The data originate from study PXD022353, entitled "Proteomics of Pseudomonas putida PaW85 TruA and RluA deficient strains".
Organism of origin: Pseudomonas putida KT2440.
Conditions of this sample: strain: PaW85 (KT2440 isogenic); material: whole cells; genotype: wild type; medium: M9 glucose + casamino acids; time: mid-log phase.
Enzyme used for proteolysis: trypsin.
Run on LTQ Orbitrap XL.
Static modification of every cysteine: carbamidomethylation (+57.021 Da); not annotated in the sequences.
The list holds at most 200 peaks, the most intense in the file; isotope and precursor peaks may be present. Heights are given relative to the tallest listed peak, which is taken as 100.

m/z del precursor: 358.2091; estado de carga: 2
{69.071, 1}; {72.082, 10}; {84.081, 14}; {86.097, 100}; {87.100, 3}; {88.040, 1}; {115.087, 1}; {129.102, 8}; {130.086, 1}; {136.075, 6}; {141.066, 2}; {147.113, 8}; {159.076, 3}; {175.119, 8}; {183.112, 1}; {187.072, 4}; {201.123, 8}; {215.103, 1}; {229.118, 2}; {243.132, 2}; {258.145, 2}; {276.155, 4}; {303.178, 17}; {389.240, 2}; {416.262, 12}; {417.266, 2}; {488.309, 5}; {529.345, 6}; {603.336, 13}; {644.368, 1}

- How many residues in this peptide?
  A total of 7 residues.

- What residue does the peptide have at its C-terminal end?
  R = arginine.

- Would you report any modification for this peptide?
  No reportable modification.

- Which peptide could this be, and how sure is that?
  ADLLGAR
Certainty: highly likely, 95%

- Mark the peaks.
  175.119: y1 | 303.178: y3 | 416.262: y4 | 529.345: y5 | 644.368: y6 | 187.072: b2 | 159.076: a2 | 201.123: internal DL-CO | 229.118: internal DL | 86.097: immonium L/I | 88.040: immonium D | 87.100: immonium L/I M+1 | 417.266: y4 M+1